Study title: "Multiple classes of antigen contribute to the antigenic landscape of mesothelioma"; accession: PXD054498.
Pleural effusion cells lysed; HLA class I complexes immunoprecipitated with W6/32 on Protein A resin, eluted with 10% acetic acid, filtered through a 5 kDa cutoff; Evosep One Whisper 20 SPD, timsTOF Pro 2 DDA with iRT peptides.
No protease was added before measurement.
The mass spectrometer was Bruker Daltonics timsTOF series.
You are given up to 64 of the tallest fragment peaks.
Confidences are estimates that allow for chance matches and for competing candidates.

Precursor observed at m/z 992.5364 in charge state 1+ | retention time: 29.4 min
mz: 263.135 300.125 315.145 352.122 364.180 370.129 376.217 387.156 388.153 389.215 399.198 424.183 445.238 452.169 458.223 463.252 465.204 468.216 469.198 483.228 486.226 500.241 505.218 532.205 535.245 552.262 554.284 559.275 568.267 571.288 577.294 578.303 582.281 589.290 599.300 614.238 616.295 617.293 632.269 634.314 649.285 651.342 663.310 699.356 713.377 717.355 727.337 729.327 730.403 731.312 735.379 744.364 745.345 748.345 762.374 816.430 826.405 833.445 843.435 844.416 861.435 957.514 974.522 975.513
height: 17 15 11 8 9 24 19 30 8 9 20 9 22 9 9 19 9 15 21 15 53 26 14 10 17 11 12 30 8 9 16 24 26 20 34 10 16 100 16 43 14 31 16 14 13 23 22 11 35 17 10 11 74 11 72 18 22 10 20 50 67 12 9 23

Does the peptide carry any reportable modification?
No, none to report.

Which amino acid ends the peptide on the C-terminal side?
Leucine or isoleucine [L/I].

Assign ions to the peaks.
730.403 y7; 263.135 b2; 376.217 b3; 463.252 b4; 577.294 b5; 634.314 b6; 762.374 b7; 861.435 b8; 599.300 y6-H2O; 713.377 y7-NH3; 445.238 b4-H2O; 559.275 b5-H2O; 616.295 b6-H2O; 617.293 b6-NH3; 744.364 b7-H2O; 745.345 b7-NH3; 843.435 b8-H2O; 844.416 b8-NH3; 833.445 a8; 974.522 prec-H2O; 975.513 prec-NH3; 300.125 NGQ internal; 364.180 YIS internal; 387.156 SNGQ internal; 399.198 NGQV internal; 388.153 SNGQ internal 13C

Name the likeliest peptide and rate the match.
VYISNGQVL [99%]

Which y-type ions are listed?
y7.

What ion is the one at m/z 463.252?
At m/z 463.252 the ion is b4, which denotes the first 4 residues (VYIS), charge 1+.

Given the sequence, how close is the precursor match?
Using the theoretical m/z of 992.5411, one obtains an error of -4.8 ppm.